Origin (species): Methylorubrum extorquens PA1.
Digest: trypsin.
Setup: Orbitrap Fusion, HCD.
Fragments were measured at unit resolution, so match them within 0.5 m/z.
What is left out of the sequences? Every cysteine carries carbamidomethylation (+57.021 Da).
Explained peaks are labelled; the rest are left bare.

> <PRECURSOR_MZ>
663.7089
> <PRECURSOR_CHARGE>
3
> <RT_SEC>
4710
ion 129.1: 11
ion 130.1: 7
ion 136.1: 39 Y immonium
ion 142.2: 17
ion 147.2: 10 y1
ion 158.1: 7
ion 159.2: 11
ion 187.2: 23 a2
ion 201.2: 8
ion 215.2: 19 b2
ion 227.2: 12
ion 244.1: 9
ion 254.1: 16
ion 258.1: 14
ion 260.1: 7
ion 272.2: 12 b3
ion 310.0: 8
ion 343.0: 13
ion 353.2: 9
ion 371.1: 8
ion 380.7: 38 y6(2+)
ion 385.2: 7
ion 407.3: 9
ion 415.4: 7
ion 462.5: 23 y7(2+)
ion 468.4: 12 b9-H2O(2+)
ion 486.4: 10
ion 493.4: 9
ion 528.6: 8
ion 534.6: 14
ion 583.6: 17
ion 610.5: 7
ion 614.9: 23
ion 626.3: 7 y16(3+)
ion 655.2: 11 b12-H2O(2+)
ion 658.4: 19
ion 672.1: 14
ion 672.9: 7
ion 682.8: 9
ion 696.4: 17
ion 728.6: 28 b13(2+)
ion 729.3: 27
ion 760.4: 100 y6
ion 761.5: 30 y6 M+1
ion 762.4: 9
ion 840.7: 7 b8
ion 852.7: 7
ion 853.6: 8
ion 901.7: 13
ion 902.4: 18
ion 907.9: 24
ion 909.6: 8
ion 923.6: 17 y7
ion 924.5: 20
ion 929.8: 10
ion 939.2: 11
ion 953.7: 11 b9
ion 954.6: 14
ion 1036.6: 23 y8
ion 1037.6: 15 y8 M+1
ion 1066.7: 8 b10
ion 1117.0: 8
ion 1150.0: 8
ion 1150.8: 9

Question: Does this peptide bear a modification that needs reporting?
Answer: No, there is none to report.

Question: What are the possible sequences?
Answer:
1. LTGVIDKLLIYPEQMQK (confidence 0.99)

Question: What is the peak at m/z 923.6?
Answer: The peak at m/z 923.6 is the ion y7, which here means the last 7 residues (YPEQMQK), charge 1+.